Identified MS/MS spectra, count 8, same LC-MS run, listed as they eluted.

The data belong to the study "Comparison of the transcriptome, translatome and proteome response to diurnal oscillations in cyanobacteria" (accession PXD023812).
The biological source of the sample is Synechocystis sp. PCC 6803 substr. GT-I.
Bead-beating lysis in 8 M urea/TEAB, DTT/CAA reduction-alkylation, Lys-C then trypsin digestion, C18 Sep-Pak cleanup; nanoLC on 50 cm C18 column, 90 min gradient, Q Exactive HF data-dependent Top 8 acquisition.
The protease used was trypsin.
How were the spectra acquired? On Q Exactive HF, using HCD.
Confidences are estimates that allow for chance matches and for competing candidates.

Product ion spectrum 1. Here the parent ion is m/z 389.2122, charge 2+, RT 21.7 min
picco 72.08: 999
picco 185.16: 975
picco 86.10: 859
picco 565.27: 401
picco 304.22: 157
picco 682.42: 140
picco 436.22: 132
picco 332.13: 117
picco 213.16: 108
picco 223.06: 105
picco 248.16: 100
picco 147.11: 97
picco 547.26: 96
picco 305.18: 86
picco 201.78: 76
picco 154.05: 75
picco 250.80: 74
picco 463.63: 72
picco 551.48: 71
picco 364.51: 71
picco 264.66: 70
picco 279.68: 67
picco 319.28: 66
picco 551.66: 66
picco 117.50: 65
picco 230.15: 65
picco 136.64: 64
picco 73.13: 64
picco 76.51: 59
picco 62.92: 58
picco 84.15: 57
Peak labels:
* 72.08 = imm. V
* 86.10 = imm. L/I
* 147.11 = y1
* 185.16 = a2
* 213.16 = b2
* 230.15 = y2-H2O
* 248.16 = y2
* 305.18 = y3
* 436.22 = y4
* 547.26 = y5-H2O
* 565.27 = y5
Call: VIEMGTK, probability 99%
Modified residues: none; Matched intensity: 71%; Residues whose order the peaks leave open: V1-I2

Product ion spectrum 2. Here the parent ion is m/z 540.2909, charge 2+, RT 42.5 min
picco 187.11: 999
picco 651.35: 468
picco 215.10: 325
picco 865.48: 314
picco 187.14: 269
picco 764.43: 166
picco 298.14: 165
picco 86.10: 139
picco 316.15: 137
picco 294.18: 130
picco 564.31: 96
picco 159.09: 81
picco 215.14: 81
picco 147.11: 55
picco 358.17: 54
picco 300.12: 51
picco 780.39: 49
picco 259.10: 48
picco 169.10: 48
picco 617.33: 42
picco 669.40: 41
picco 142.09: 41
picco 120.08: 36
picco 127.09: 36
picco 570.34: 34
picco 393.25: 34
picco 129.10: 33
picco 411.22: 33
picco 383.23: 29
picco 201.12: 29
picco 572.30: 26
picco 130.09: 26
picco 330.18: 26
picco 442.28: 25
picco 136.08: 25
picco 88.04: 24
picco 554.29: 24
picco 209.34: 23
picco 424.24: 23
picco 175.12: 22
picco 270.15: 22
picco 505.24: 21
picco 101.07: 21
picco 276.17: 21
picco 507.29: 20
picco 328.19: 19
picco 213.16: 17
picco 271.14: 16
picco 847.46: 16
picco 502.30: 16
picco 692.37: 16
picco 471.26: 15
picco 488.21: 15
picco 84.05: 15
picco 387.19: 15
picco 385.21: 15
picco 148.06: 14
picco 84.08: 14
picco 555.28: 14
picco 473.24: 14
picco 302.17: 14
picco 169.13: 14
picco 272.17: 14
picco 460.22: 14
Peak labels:
* 84.08 = imm. K-NH3
* 86.10 = imm. L/I
* 88.04 = a1
* 120.08 = imm. F
* 129.10 = y1-H2O
* 130.09 = y1-NH3
* 147.11 = y1
* 187.11 = a2
* 187.14 = int(TL-CO)
* 201.12 = int(VT)
* 215.10 = b2
* 215.14 = int(TL)
* 259.10 = int(SGN)
* 271.14 = int(GNV)
* 276.17 = y2-H2O
* 294.18 = y2
* 298.14 = b3-H2O
* 302.17 = int(TLS)
* 316.15 = b3
* 358.17 = int(SGNV)
* 393.25 = y3
* 411.22 = b4-H2O
* 424.24 = y8-H2O²⁺
* 507.29 = y4
* 555.28 = b6-H2O
* 564.31 = y5
* 651.35 = y6
* 764.43 = y7
* 847.46 = y8-H2O
* 865.48 = y8
Call: DVTLSGNVFK, probability 99%
Modified residues: none; Matched intensity: 81%; Residues whose order the peaks leave open: D1-V2

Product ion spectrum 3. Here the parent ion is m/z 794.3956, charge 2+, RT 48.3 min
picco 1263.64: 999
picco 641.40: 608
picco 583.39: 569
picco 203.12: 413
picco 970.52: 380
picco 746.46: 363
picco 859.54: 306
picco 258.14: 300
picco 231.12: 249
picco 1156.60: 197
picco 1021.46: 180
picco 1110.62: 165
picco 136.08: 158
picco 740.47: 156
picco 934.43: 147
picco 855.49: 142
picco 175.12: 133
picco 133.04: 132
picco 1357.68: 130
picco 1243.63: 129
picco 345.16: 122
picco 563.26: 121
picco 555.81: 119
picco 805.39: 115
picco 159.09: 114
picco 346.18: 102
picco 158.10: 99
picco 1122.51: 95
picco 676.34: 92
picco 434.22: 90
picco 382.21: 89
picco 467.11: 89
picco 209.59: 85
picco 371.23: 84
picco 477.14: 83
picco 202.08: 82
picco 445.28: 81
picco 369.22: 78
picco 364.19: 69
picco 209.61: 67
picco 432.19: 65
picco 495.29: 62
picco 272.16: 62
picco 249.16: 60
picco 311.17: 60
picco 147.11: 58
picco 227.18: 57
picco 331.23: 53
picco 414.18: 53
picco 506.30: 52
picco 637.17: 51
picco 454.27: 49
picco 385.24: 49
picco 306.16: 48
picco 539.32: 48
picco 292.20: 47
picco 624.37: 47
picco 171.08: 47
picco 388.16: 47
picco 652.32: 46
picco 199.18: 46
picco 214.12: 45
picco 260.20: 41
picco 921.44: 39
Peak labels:
* 147.11 = y1
* 159.09 = imm. W
* 203.12 = a2
* 231.12 = b2
* 260.20 = y2
* 311.17 = int(PVN)
* 331.23 = y3
* 345.16 = b3
* 382.21 = int(PVNA)
* 388.16 = int(NSW)
* 414.18 = b4-H2O
* 432.19 = b4
* 445.28 = y4
* 495.29 = int(PVNAL)
* 624.37 = y6-NH3
* 641.40 = y6
* 740.47 = y7
* 855.49 = y8
* 970.52 = y9
* 1156.60 = y10
* 1243.63 = y11
* 1357.68 = y12
Call: MVNSWDDVPVNALK, probability 99%
Modified residues: none; Matched intensity: 37%; Residues whose order the peaks leave open: M1-V2, P9-V10

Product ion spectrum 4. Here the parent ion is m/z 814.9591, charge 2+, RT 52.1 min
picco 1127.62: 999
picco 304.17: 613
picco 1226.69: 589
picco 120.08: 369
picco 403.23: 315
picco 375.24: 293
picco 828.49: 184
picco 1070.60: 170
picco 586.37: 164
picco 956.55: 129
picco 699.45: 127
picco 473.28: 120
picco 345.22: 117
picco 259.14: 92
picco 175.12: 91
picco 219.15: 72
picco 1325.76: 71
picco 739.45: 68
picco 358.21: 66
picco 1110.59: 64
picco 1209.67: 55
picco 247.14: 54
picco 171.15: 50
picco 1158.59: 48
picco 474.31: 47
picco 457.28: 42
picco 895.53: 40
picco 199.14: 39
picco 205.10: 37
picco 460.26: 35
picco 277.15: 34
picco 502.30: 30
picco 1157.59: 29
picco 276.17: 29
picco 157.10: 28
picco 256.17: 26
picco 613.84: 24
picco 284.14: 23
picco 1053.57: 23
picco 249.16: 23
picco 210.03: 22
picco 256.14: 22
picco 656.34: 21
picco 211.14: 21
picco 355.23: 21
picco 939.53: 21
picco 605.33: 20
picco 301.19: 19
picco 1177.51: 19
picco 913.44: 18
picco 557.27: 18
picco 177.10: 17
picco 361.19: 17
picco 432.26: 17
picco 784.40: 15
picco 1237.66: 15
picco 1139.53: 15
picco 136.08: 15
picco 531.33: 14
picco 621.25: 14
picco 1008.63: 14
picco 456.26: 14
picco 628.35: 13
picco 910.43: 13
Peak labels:
* 120.08 = imm. F
* 157.10 = b2
* 171.15 = int(VV-CO)
* 175.12 = y1
* 177.10 = int(GF-CO)
* 199.14 = int(VV)
* 205.10 = int(GF)
* 219.15 = int(FV-CO)
* 247.14 = int(FV)
* 256.17 = int(VVG)
* 276.17 = a3
* 304.17 = b3
* 345.22 = y3
* 355.23 = int(IIQ)
* 375.24 = a4
* 403.23 = b4
* 456.26 = y4-NH3
* 473.28 = y4
* 474.31 = a5
* 502.30 = b5
* 586.37 = y5
* 605.33 = y11-NH3²⁺
* 613.84 = y11²⁺
* 656.34 = b7-NH3
* 699.45 = y6
* 784.40 = b8-NH3
* 828.49 = y7
* 913.44 = b9-NH3
* 939.53 = y8-NH3
* 956.55 = y8
* 1053.57 = y9-NH3
* 1070.60 = y9
* 1110.59 = y10-NH3
* 1127.62 = y10
* 1209.67 = y11-NH3
* 1226.69 = y11
* 1325.76 = y12
Call: VGFVVGNQEIIQGLR, probability 99%
Modified residues: none; Matched intensity: 87%; Residues whose order the peaks leave open: V1-G2, G13-L14

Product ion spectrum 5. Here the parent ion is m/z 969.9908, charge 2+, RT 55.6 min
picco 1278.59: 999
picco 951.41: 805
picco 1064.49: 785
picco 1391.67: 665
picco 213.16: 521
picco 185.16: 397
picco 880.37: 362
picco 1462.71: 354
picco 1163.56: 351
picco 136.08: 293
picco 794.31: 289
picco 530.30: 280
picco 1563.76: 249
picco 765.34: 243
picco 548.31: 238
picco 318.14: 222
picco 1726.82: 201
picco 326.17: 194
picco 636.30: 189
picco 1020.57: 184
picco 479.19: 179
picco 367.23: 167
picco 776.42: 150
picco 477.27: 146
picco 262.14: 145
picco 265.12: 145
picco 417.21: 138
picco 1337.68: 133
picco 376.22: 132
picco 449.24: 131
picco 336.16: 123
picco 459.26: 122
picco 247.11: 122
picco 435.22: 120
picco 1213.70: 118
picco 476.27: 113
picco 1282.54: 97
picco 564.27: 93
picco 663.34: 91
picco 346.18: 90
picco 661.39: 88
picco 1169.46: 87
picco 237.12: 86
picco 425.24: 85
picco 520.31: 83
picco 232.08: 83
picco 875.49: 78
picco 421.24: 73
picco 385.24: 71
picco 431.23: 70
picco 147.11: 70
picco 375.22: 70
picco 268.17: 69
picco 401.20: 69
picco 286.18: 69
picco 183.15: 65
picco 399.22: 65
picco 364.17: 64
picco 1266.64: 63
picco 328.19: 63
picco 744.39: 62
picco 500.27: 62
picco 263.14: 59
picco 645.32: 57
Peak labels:
* 136.08 = imm. Y
* 147.11 = y1
* 185.16 = a2
* 213.16 = b2
* 237.12 = int(YT-CO)
* 247.11 = int(YT-H2O)
* 262.14 = y2
* 263.14 = int(VY)
* 265.12 = int(YT)
* 268.17 = int(TAI-H2O)
* 286.18 = int(TAI)
* 318.14 = int(YTA-H2O)
* 328.19 = int(IDV)
* 336.16 = int(YTA)
* 375.22 = y3
* 376.22 = b3
* 399.22 = int(AIDV)
* 401.20 = int(TAID)
* 435.22 = int(VYTA)
* 449.24 = int(YTAI)
* 459.26 = b4-H2O
* 476.27 = y4
* 477.27 = b4
* 520.31 = a5
* 530.30 = b5-H2O
* 548.31 = b5
* 636.30 = y5
* 661.39 = b6
* 765.34 = y6
* 776.42 = b7
* 875.49 = b8
* 880.37 = y7
* 951.41 = y8
* 1064.49 = y9
* 1163.56 = y10
* 1278.59 = y11
* 1391.67 = y12
* 1462.71 = y13
* 1563.76 = y14
* 1726.82 = y15
Call: IVYTAIDVLADEC(cam)TIDK, probability 99%
Modified residues: carbamidomethylation on C13; Matched intensity: 78%; Residues whose order the peaks leave open: I1-V2

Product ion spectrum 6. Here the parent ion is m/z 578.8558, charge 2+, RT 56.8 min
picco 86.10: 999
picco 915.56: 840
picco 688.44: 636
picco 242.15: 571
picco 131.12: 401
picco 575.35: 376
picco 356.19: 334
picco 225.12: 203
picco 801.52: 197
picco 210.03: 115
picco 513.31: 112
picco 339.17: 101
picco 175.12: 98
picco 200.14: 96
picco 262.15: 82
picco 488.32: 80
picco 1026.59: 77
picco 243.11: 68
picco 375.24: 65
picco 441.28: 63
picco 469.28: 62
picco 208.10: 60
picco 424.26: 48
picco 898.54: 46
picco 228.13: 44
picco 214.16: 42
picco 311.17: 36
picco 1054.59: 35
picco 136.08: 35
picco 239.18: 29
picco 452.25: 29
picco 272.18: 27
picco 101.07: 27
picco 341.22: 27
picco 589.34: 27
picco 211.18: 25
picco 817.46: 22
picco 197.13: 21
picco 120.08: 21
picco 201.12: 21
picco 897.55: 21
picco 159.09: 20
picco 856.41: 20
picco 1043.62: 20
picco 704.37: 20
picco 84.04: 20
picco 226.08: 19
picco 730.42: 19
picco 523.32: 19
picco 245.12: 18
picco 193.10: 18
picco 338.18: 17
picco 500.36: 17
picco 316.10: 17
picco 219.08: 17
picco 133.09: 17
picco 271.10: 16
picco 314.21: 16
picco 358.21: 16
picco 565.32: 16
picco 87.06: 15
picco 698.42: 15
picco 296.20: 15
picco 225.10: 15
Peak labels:
* 84.04 = imm. Q-NH3
* 86.10 = imm. L/I
* 87.06 = imm. N
* 101.07 = imm. Q
* 175.12 = y1
* 200.14 = int(NI-CO)
* 201.12 = int(LS)
* 214.16 = a2
* 225.12 = b2-NH3
* 228.13 = int(NI)
* 242.15 = b2
* 243.11 = int(QN)
* 245.12 = y2-NH3
* 262.15 = y2
* 296.20 = int(ILS-H2O)
* 314.21 = int(ILS)
* 338.18 = b3-H2O
* 339.17 = b3-NH3
* 341.22 = int(NIL)
* 356.19 = b3
* 358.21 = y3-NH3
* 375.24 = y3
* 441.28 = a4
* 452.25 = b4-NH3
* 469.28 = b4
* 488.32 = y4
* 513.31 = y9-H2O²⁺
* 575.35 = y5
* 688.44 = y6
* 801.52 = y7
* 897.55 = y8-H2O
* 898.54 = y8-NH3
* 915.56 = y8
* 1026.59 = y9-NH3
* 1043.62 = y9
Call: LQNILSLISR, probability 99%
Modified residues: none; Matched intensity: 82%; Residues whose order the peaks leave open: none

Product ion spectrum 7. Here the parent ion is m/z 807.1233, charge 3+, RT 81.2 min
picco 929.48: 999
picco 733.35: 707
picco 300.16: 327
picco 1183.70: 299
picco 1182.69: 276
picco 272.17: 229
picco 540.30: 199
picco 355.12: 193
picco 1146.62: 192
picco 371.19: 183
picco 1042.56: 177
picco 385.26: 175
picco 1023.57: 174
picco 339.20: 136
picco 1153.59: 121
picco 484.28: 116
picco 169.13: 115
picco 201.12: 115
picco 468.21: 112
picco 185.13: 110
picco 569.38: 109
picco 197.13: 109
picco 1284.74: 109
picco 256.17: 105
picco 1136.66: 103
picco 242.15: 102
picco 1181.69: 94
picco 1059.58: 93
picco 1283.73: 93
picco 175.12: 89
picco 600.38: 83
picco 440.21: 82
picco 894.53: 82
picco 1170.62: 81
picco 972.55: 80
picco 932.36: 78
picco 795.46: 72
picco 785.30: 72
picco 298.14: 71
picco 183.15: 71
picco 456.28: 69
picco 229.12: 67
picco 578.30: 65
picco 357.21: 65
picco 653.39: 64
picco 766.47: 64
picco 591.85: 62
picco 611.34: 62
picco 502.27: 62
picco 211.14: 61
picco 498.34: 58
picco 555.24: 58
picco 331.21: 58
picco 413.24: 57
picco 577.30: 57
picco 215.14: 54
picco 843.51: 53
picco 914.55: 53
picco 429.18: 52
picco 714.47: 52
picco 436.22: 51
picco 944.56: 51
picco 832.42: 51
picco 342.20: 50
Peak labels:
* 185.13 = b2
* 298.14 = int(PAE)
* 300.16 = b3
* 339.20 = int(QLP)
* 342.20 = int(ILD)
* 371.19 = int(ADIA)
* 413.24 = b4
* 429.18 = int(PAEM)
* 436.22 = y4
* 456.28 = a5
* 484.28 = b5
* 540.30 = int(PTILD)
* 577.30 = y11-NH3²⁺
* 653.39 = int(PTILDI)
* 733.35 = y7
* 795.46 = b8
* 832.42 = y8
* 929.48 = y9
* 1023.57 = b10
* 1042.56 = y10
* 1136.66 = b11
* 1153.59 = y11-NH3
* 1170.62 = y11
Call: LADIAPTILDILQLPVPAEMTGK, probability 99%
Modified residues: none; Matched intensity: 50%; Residues whose order the peaks leave open: L1-A2, P6-I8, L9-D10, P17-E19, M20-K23

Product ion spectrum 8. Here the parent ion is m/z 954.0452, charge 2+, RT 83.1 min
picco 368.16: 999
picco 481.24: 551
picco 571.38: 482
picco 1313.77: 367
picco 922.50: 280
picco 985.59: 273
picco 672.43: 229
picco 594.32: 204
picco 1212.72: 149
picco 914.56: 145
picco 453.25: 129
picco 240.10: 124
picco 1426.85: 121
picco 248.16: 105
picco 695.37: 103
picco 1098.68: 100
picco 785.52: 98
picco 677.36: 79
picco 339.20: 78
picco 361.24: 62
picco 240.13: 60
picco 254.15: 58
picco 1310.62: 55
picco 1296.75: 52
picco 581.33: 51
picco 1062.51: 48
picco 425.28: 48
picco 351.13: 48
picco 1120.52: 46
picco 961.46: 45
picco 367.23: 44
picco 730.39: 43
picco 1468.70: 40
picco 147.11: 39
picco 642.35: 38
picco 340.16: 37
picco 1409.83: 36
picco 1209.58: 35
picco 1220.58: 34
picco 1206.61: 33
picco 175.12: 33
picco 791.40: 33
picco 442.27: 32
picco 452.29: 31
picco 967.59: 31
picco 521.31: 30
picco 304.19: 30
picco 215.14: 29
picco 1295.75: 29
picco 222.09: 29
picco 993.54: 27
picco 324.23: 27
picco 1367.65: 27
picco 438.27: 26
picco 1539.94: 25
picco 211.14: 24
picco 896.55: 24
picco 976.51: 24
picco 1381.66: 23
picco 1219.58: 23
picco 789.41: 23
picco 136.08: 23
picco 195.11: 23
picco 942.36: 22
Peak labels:
* 147.11 = y1
* 211.14 = int(PL)
* 215.14 = int(LT)
* 222.09 = b2-H2O
* 240.10 = b2
* 248.16 = y2
* 324.23 = int(PLL)
* 340.16 = a3
* 351.13 = b3-NH3
* 361.24 = y3
* 368.16 = b3
* 425.28 = int(LTPL)
* 442.27 = int(LLTN)
* 453.25 = a4
* 481.24 = b4
* 571.38 = y5
* 594.32 = b5
* 672.43 = y6
* 677.36 = b6-H2O
* 695.37 = b6
* 785.52 = y7
* 791.40 = b7-H2O
* 896.55 = y8-H2O
* 914.56 = y8
* 922.50 = b8
* 967.59 = y9-H2O
* 976.51 = b9-NH3
* 985.59 = y9
* 993.54 = b9
* 1098.68 = y10
* 1212.72 = y11
* 1295.75 = y12-H2O
* 1296.75 = y12-NH3
* 1313.77 = y12
* 1409.83 = y13-NH3
* 1426.85 = y13
* 1539.94 = y14
Call: (pyro)-QQQLLTNLAELTPLLTK, probability 99%
Modified residues: cyclisation to pyroglutamate on the N-terminus; Matched intensity: 84%; Residues whose order the peaks leave open: Q1-Q2, P13-L14